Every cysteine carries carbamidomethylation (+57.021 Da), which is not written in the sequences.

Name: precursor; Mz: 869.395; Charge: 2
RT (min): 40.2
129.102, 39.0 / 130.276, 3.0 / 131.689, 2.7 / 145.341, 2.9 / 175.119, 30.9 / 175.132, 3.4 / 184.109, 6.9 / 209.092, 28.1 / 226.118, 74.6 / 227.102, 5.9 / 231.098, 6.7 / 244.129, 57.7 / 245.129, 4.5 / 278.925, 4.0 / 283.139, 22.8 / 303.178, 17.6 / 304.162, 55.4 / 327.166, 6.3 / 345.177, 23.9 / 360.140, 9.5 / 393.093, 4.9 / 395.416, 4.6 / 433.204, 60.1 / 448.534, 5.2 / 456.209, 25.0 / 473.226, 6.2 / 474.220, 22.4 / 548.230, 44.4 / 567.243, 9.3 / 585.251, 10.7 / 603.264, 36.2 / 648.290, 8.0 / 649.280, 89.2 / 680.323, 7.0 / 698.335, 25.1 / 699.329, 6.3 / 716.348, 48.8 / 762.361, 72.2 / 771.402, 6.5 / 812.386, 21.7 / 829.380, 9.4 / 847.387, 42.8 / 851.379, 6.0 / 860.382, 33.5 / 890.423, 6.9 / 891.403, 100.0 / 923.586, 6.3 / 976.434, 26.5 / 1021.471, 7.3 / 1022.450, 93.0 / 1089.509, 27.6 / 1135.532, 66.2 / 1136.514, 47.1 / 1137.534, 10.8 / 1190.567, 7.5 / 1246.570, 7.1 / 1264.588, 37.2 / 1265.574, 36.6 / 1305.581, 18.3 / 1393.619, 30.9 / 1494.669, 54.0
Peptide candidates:
  DKTEELMELTDEQ[Deamidated]R | 99%
Mods: deamidation on Q13 | Elemental formula: C70H116N18O31S | Theoretical neutral mass: 1736.7775 Da | Backbone bonds with an ion: 12 of 13 | Source protein: Ubiquitin carboxyl-terminal hydrolase 47 (USP47, Q96K76) | Protein positions: 1319-1332
Marked peaks: {"y1": 175.119, "b2-H2O": 226.118, "b2-NH3": 227.102, "int(TE)": 231.098, "b2": 244.129, "y2": 304.162, "b3-H2O": 327.166, "b3": 345.177, "int(TEE)": 360.140, "y3": 433.204, "b4-H2O": 456.209, "int(TEEL)": 473.226, "b4": 474.220, "y4": 548.230, "b5-H2O": 585.251, "b5": 603.264, "y5": 649.280, "b6-H2O": 698.335, "b6-NH3": 699.329, "b6": 716.348, "y6": 762.361, "b7-H2O": 829.380, "b7": 847.387, "prec-H2O++": 860.382, "y7": 891.403, "b8": 976.434, "y8": 1022.450, "b9": 1089.509, "y9": 1135.532, "b10": 1190.567, "y10-H2O": 1246.570, "y10": 1264.588, "b11": 1305.581, "y11": 1393.619, "y12": 1494.669}

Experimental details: Source organism: Homo sapiens. Proteolysis: trypsin. Fragmentation was done with HCD.